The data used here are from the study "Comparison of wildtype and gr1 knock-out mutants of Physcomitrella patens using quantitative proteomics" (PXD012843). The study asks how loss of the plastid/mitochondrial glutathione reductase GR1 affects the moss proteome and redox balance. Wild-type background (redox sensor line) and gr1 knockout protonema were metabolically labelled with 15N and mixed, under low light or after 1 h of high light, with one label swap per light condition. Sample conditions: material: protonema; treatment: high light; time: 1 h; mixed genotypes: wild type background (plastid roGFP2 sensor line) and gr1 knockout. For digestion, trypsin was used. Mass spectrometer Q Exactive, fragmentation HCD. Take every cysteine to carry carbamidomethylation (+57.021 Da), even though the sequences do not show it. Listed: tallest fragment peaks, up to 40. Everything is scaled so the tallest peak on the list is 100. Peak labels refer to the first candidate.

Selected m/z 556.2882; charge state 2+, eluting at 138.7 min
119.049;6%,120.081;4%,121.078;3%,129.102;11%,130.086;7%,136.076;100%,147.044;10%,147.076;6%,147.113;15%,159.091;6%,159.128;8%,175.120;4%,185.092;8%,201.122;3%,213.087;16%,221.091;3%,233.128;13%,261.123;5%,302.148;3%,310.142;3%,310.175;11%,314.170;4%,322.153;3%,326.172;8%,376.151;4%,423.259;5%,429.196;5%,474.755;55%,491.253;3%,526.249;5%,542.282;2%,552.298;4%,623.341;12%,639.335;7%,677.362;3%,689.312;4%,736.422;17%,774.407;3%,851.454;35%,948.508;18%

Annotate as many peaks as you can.
147.11 y1, 310.18 y2, 423.26 y3, 552.30 y4, 623.34 y5, 736.42 y6, 851.45 y7, 948.51 y8, 474.76 y8^2+, 261.12 b2, 376.15 b3, 689.31 b6, 129.10 y1-H2O, 130.09 y1-NH3, 233.13 a2, 185.09 internal PD-CO, 213.09 internal PD, 314.17 internal LAE, 326.17 internal PDL, 429.20 internal DLAE, 526.25 internal PDLAE, 639.34 internal PDLAEL, 136.08 Imm-Y

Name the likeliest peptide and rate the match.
{"YPDLAELYK": "99%"}

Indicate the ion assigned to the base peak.
You are looking at Imm-Y at m/z 136.076, which corresponds to the immonium ion of tyrosine.